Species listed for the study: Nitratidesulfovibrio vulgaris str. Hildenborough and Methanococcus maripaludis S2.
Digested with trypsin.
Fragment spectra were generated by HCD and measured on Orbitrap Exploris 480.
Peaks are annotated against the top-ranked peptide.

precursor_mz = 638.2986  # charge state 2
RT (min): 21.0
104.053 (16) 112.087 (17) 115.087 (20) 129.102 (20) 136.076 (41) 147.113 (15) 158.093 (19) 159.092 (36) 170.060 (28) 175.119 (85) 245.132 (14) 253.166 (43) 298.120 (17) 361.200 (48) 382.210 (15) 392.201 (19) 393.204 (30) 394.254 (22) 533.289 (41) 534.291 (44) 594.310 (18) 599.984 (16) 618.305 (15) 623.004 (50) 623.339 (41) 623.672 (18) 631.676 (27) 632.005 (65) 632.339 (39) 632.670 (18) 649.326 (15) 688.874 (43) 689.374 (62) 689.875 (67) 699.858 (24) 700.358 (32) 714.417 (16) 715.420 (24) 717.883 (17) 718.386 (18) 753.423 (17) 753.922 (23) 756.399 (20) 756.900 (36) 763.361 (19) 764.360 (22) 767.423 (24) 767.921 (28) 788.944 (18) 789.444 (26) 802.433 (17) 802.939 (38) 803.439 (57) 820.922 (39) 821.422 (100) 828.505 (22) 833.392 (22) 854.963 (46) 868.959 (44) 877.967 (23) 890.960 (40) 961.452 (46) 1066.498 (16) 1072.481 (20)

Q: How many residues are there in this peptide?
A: The peptide has 10 residues.

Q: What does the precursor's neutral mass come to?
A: From (m/z − 1.00728) × 2 we get 1274.583 Da.

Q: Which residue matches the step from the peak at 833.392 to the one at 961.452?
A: The gap amounts to 128.060; the matching residue is glutamine (Q) at residue mass 128.059.

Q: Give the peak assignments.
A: {"175.119": "y1 +R", "361.200": "y2 +W", "618.305": "y5 +AAD", "833.392": "y7 +NT", "961.452": "y8 +Q", "158.093": "y1-17", "1072.481": "y9-17", "298.120": "b2-17", "112.087": "R-17 immonium", "159.092": "W immonium"}

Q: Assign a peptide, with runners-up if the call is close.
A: WQQNTAADWR (confidence 0.99)